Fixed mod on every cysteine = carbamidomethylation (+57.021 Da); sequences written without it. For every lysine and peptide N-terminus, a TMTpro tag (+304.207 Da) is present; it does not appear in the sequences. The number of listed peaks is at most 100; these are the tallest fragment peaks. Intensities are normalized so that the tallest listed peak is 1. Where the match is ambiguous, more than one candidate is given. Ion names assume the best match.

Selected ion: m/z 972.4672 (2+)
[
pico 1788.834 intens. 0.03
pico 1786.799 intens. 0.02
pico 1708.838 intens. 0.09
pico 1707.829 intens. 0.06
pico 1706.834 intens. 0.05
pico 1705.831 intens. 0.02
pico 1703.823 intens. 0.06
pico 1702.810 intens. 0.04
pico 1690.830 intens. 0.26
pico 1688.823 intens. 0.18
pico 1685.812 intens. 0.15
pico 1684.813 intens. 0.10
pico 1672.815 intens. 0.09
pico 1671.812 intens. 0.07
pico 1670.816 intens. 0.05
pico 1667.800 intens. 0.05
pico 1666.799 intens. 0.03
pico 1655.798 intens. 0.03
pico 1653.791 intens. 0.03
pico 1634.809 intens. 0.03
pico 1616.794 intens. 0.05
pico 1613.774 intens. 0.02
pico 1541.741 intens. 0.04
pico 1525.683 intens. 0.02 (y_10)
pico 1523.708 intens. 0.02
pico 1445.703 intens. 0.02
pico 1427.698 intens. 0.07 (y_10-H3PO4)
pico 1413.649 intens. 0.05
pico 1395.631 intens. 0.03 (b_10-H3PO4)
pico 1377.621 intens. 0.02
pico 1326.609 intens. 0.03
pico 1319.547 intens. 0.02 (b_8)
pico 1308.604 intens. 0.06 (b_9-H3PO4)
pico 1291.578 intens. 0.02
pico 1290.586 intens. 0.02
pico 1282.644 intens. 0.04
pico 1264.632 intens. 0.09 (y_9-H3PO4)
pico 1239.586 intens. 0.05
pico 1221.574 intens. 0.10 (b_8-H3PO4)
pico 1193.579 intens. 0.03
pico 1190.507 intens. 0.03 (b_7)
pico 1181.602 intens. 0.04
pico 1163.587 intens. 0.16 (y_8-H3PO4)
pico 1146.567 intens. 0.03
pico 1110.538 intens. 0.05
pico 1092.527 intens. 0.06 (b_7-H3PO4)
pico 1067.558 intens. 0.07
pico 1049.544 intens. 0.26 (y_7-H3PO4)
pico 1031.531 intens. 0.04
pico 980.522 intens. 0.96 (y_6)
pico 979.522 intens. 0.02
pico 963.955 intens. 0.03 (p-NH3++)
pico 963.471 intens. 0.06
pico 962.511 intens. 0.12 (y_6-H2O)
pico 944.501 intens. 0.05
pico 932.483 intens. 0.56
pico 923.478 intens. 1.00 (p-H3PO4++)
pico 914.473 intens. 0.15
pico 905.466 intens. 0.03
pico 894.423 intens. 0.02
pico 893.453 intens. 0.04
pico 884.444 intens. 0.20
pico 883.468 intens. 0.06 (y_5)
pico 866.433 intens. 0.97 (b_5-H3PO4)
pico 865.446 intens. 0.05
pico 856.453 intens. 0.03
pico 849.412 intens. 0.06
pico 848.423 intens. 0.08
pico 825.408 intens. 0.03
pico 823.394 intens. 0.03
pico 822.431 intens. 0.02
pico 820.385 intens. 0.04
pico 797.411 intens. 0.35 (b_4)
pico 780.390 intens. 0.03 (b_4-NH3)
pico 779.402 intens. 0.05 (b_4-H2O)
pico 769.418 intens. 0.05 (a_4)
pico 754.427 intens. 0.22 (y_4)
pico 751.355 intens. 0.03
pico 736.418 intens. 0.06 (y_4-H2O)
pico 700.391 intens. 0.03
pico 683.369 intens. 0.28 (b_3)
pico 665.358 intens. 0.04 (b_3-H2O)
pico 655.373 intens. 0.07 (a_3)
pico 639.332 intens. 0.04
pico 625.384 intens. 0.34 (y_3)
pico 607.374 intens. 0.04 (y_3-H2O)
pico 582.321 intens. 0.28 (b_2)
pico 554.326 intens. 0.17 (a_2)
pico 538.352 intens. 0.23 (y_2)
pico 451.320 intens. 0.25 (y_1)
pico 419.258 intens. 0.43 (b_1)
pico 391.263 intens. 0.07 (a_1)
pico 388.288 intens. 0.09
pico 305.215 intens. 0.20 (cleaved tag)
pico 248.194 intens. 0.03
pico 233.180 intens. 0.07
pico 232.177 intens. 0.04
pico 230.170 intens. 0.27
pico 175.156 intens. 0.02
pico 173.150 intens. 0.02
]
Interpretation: NYTNS[+79.9663]PEESSK
Confidence: secure
Mods: phosphorylation on S5; Chemical formula: C67[13C]14H129N16[15N]4O32P; Error: +1.4 ppm; Protein match: Protein IMPACT (IMPACT, Q9P2X3); Protein's organism: Homo sapiens; Neutral mass: 1942.920 Da; Order not shown by the fragments: none

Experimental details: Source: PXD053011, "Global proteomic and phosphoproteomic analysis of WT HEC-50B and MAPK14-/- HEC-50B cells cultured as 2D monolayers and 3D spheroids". Sampled organism(s): Homo sapiens. The sample: strain: HEC-50B; material: cells; time: 12 days culture; extract: phosphopeptides (Fe-NTA enrichment); mixed conditions: wild type and MAPK14 knockout, 2D monolayer and 3D spheroid; fraction: 3. Protein digestion was performed with trypsin. The mass spectrometer used was Orbitrap Exploris 480, with HCD as the fragmentation method.